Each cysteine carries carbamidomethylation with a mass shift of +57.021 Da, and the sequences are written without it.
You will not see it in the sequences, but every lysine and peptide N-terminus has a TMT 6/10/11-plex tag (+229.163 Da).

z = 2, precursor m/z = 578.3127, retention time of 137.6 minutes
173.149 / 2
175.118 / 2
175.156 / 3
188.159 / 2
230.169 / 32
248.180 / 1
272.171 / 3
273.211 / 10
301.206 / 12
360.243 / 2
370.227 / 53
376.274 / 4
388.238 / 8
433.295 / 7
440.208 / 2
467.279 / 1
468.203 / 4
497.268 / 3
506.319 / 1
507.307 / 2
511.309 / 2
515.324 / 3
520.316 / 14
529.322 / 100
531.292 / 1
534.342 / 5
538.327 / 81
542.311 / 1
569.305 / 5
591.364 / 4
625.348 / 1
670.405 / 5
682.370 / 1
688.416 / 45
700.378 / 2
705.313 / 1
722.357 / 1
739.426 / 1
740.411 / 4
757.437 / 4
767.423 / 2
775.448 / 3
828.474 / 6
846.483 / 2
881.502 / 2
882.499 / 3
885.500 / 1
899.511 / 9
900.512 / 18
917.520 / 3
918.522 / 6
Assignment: AS(+79.97)PGTGK - near certain
Modifications: phosphorylation on S2
Elemental formula: C41[13C]8H85N10[15N]2O17P
Error: +0.5 ppm
Bonds covered: 6 of 6
Organism: Chlamydomonas reinhardtii
Observed mass: 1154.611 Da
Order not shown by the fragments: none
Labelled peaks: intact tag (230.169); a1+ (273.211); b1+ (301.206); b2-H3PO4+ (370.227); y1+ (376.274); y2+ (433.295); a2+ (440.208); b3-H3PO4+ (467.279); b2+ (468.203); precursor-H3PO4++ (529.322); y3+ (534.342); precursor-H2O++ (569.305); y4+ (591.364); b5-H3PO4+ (625.348); y5-H2O+ (670.405); b6-H3PO4+ (682.370); y5+ (688.416); b5-H2O+ (705.313); y6-H3PO4+ (757.437)

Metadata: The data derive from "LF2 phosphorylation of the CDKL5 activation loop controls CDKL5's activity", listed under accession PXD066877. Sample species: Chlamydomonas reinhardtii. Digestion enzyme: trypsin. Which fragmentation method? HCD.